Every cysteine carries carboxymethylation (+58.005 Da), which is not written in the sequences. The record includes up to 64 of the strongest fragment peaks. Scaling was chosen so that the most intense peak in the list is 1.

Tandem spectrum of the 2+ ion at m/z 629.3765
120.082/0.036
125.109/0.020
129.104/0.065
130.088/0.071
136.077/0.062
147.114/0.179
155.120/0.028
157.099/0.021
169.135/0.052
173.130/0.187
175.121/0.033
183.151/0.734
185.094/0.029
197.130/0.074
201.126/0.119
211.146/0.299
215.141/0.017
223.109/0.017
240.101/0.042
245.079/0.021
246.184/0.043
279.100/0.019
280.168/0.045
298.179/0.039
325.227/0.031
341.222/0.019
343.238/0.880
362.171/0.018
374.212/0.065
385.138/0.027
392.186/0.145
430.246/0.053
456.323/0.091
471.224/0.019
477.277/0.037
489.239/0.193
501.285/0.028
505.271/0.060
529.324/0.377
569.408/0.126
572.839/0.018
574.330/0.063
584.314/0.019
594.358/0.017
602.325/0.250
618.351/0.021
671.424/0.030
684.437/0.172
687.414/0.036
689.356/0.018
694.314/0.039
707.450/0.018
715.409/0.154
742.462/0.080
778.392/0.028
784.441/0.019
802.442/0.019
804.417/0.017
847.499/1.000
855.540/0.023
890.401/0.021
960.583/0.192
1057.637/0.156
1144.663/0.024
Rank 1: LSPIYDLIPVK
Reliability: 99%
Mods: none; Molecular formula: C61H100N12O16; Calculated monoisotopic mass: 1256.7380 Da; Precursor error: +0.3 ppm; Bonds covered: 10 of 10; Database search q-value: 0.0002; Measured neutral mass: 1256.738 Da; Residues whose order the peaks leave open: none
Assigned peaks: y7+ 847.499, y3+ 343.238, internal PI-CO 183.151, y9++ 529.324, internal PI 211.146, internal PIYDL 602.325, internal PIYD 489.239, y8+ 960.583, a2+ 173.130, y1+ 147.114, y6+ 684.437, y9+ 1057.637, internal PIYDLI 715.409, internal IYD 392.186, y5+ 569.408, b2+ 201.126, y4+ 456.323, internal PV 197.130, y1-NH3+ 130.088, y1-H2O+ 129.104, internal PIY 374.212, b5+ 574.330, Y immonium 136.077, internal IYDL 505.271, internal PV-CO 169.135, b3-H2O+ 280.168, y2+ 246.184, b3+ 298.179, y3-H2O+ 325.227, internal SP 185.094, y10+ 1144.663, internal SP-CO 157.099, b7+ 802.442, internal YD 279.100, b6+ 689.356, y10++ 572.839

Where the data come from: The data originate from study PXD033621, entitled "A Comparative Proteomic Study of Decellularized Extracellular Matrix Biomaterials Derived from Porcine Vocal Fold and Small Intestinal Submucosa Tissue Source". The sample under study is from Sus scrofa. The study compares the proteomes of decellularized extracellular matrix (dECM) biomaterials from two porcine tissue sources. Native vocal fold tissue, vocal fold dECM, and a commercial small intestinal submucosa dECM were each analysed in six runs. Experimental condition: material: small intestinal submucosa; treatment: decellularized (commercial). Proteolytic enzyme: trypsin. Instrument: Orbitrap Fusion.